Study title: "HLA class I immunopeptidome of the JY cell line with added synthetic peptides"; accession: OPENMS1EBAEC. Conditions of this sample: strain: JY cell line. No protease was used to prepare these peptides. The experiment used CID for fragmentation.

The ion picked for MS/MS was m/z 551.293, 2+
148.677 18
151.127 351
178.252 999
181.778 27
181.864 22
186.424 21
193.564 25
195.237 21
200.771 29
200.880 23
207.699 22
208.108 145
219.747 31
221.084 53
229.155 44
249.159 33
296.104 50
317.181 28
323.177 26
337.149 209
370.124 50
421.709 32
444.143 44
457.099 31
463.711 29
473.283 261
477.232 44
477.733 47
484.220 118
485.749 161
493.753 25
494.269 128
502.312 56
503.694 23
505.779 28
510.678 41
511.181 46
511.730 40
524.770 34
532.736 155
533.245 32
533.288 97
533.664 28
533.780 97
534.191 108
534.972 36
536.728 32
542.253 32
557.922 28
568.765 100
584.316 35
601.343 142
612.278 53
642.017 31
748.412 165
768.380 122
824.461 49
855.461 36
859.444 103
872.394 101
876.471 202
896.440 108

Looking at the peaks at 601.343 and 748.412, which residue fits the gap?
A gap of 147.069 fits phenylalanine (F), residue mass 147.068.

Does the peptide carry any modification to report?
No, there is none to report.

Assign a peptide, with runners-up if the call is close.
QPQFQRQGL (confidence 0.99)

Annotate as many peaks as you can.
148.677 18 unknown
151.127 351 unknown
178.252 999 unknown
181.778 27 unknown
181.864 22 unknown
186.424 21 unknown
193.564 25 unknown
195.237 21 unknown
200.771 29 unknown
200.880 23 unknown
207.699 22 unknown
208.108 145 b2-H2O
219.747 31 unknown
221.084 53 unknown
229.155 44 unknown
249.159 33 unknown
296.104 50 unknown
317.181 28 y3
323.177 26 unknown
337.149 209 b3-NH3
370.124 50 unknown
421.709 32 unknown
444.143 44 unknown
457.099 31 unknown
463.711 29 unknown
473.283 261 y4
477.232 44 b8-NH3(2+)
477.733 47 b8-NH3(2+) iso1
484.220 118 b4-NH3
485.749 161 b8(2+)
493.753 25 unknown
494.269 128 unknown
502.312 56 unknown
503.694 23 unknown
505.779 28 unknown
510.678 41 unknown
511.181 46 unknown
511.730 40 unknown
524.770 34 unknown
532.736 155 unknown
533.245 32 unknown
533.288 97 unknown
533.664 28 unknown
533.780 97 unknown
534.191 108 unknown
534.972 36 unknown
536.728 32 unknown
542.253 32 unknown
557.922 28 unknown
568.765 100 unknown
584.316 35 y5-NH3
601.343 142 y5
612.278 53 b5-NH3
642.017 31 unknown
748.412 165 y6
768.380 122 b6-NH3
824.461 49 unknown
855.461 36 unknown
859.444 103 y7-NH3
872.394 101 unknown
876.471 202 y7
896.440 108 b7-NH3